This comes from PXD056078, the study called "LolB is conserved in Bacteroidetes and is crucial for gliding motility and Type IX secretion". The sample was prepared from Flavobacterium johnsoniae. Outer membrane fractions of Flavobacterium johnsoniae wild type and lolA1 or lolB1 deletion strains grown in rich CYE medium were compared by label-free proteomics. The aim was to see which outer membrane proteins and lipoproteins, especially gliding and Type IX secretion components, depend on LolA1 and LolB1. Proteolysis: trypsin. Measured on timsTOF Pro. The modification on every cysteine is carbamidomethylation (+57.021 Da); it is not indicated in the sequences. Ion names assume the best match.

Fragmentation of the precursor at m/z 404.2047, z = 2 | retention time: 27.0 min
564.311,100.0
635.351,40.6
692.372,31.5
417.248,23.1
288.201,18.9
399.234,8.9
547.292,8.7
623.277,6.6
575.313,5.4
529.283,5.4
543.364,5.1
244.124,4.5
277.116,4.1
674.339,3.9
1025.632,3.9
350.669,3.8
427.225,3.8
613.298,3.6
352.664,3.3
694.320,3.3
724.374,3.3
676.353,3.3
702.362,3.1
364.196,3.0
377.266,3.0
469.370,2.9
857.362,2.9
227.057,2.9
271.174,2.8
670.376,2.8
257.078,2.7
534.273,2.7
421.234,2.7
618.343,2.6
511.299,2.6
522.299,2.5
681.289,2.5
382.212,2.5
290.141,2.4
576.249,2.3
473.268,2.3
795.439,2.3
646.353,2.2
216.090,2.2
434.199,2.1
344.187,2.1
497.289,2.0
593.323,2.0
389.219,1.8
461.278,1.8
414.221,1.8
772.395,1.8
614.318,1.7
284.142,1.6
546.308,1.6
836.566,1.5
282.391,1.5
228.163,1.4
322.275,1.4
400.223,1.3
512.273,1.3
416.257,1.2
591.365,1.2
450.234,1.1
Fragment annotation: 288.201 y2; 417.248 y3; 564.311 y4; 635.351 y5; 692.372 y6; 271.174 y2-NH3; 399.234 y3-H2O; 400.223 y3-NH3; 546.308 y4-H2O; 547.292 y4-NH3; 277.116 FE internal
Rank 1: DGAFELR
Probability: 99%
Modifications: none
Precursor mass error: +3.2 ppm
Intensity explained: 63%
Backbone bonds with an ion: 5 of 6
Observed mass: 806.395 Da
Order not fixed by the main ion series: L6-R7